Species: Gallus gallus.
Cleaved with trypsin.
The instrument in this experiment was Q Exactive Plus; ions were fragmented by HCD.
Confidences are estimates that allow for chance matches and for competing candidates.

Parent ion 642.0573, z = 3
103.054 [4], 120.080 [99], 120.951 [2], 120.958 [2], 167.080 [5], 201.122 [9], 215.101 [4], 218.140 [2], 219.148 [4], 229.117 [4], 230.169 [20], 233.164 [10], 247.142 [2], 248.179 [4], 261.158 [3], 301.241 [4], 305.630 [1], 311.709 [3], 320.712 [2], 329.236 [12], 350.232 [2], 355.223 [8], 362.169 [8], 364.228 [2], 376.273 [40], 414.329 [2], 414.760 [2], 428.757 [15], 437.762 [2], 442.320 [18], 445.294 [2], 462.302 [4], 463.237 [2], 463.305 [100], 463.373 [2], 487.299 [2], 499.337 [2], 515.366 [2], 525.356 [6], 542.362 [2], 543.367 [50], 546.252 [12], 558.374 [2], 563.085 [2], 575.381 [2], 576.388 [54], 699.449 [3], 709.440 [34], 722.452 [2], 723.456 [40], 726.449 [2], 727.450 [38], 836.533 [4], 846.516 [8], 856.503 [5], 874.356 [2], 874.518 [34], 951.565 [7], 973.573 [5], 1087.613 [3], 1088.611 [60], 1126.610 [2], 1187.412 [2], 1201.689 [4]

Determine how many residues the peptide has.
The peptide has 13 residues.

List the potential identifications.
[+229.1629]-VITPSFVDIFISK[+229.1629]
Certainty: 99%
Other candidates: none in contention

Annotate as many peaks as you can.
[(120.080, "immonium F"), (201.122, "int IS"), (215.101, "int VD"), (219.148, "int FV-28"), (229.117, "int DI"), (230.169, "whole tag"), (233.164, "int IF-28"), (247.142, "int FV"), (261.158, "int IF"), (301.241, "a1"), (329.236, "b1"), (362.169, "int FVD"), (376.273, "y1"), (414.329, "a2"), (442.320, "b2"), (445.294, "y2-18"), (463.305, "y2"), (525.356, "b3-18"), (543.367, "b3"), (546.252, "int PSFVD"), (558.374, "y3-18"), (576.388, "y3"), (709.440, "b5-18"), (723.456, "y4"), (727.450, "b5"), (836.533, "y5"), (856.503, "b6-18"), (874.518, "b6"), (951.565, "y6"), (1088.611, "b8"), (1201.689, "b9")]

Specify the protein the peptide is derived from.
Ig mu chain C region (P01875), residues 219 to 231 (other genes whose proteins hold it: 1).

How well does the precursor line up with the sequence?
Calc. m/z 642.0568, error +0.7 ppm.

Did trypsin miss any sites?
It has none.